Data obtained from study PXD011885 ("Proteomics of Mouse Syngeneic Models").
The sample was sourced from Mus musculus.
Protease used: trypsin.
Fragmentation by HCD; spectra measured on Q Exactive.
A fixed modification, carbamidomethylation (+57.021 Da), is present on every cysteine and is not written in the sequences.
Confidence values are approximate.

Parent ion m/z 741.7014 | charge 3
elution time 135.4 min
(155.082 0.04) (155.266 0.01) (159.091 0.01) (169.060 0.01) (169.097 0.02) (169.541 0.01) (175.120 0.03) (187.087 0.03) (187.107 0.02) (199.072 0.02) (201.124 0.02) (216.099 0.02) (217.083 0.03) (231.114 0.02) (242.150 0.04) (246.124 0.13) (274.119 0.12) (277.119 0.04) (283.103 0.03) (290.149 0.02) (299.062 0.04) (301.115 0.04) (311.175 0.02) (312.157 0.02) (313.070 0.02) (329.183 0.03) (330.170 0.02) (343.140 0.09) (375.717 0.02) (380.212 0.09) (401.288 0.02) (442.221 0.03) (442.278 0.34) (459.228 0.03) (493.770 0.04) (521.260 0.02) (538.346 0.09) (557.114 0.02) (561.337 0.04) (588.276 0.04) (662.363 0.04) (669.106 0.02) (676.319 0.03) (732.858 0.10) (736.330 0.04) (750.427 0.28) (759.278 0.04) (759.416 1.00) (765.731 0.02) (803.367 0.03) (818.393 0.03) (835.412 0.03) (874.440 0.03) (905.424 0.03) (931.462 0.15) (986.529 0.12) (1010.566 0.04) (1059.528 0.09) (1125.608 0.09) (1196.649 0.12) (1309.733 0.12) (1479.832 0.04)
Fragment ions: 175.120 y(1) | 442.278 y(4) | 662.363 y(6) | 759.416 y(7) | 380.212 y(7)²⁺ | 874.440 y(8) | 931.462 y(9) | 1059.528 y(10) | 216.099 b(2) | 329.183 b(3) | 736.330 b(6) | 835.412 b(7) | 521.260 y(10)-H2O²⁺ | 199.072 b(2)-NH3 | 311.175 b(3)-H2O | 312.157 b(3)-NH3 | 459.228 b(4)-NH3 | 588.276 b(5)-NH3 | 155.082 PG internal | 169.097 VS-H2O internal | 187.107 VS internal | 201.124 SL internal | 217.083 SE internal | 242.150 LQ internal | 277.119 FE internal | 301.115 QGD internal | 330.170 SEL internal
Sequence: QSLFEMVSELQGDPGYPLGR, near certain, 99%
Mods: none; Elemental formula: C98H151N25O32S; Theoretical neutral mass: 2222.0678 Da; Precursor mass error: +6.6 ppm; Matched intensity: 55%; Backbone bonds with an ion: 11 of 19; From protein: Integrin alpha-L (Itgal, P24063); Location: 499-518; Neutral mass: 2222.082 Da; Residues whose order the peaks leave open: Q1-S2, F4-M6, S8-L10, G15-Y16, P17-G19